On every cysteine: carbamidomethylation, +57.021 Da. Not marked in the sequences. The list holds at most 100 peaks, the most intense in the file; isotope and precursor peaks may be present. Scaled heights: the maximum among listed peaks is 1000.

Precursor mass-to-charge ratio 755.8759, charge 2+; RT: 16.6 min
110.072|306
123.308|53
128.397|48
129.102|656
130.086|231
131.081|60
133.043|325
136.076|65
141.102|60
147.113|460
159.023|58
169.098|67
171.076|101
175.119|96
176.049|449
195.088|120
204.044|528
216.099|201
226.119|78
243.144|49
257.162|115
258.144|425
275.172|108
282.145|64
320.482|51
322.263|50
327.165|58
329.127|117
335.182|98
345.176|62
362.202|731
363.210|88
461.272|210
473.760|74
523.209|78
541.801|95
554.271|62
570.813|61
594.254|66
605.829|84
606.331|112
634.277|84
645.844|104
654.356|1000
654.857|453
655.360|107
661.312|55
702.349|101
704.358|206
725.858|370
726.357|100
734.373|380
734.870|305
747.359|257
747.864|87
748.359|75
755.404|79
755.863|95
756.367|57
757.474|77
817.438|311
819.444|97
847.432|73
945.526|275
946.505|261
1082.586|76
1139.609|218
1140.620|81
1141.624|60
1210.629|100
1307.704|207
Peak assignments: 147.11 [y1] | 275.17 [y2] | 362.20 [y3] | 461.27 [y4] | 704.36 [y6] | 817.44 [y7] | 945.53 [y8] | 1082.59 [y9] | 541.80 [y9++] | 1139.61 [y10] | 605.83 [y11++] | 1307.70 [y12] | 654.36 [y12++] | 204.04 [b1] | 129.10 [y1-H2O] | 130.09 [y1-NH3] | 257.16 [y2-H2O] | 258.14 [y2-NH3] | 345.18 [y3-NH3] | 645.84 [y12-NH3++] | 176.05 [a1] | 747.36 [precursor-NH3++] | 141.10 [internal PA-CO] | 169.10 [internal PA] | 195.09 [internal GH] | 216.10 [internal SQ] | 226.12 [internal PAG] | 110.07 [imm H] | 133.04 [imm C(cam)] | 606.33 [y11++ isotope] | 654.86 [y12++ isotope] | 655.36 [y12++ 2nd isotope] | 747.86 [precursor-NH3++ isotope] | 748.36 [precursor-NH3++ 2nd isotope] | 1140.62 [y10 isotope] | 1141.62 [y10 2nd isotope]
First choice: (carb)-CPAGHKLNEVSQK [confident]
Calculated monoisotopic mass: 1509.7358 Da | Error: +0.9 ppm | Matched intensity: 71% | Backbone bonds with an ion: 11 of 12 | Taxon: Homo sapiens | Precursor neutral mass: 1509.737 Da | Stretches of unproven order: N8-E9

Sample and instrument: The biological source of the sample is Homo sapiens. Conditions of this sample: material: lung tissue; clinical group: lung squamous cell carcinoma tumor; method: label-free LC-MS/MS, Q Exactive, basic reversed-phase fractionation; fraction: bRPLC fraction 04. Protein digestion was performed with trypsin. Which fragmentation method? HCD.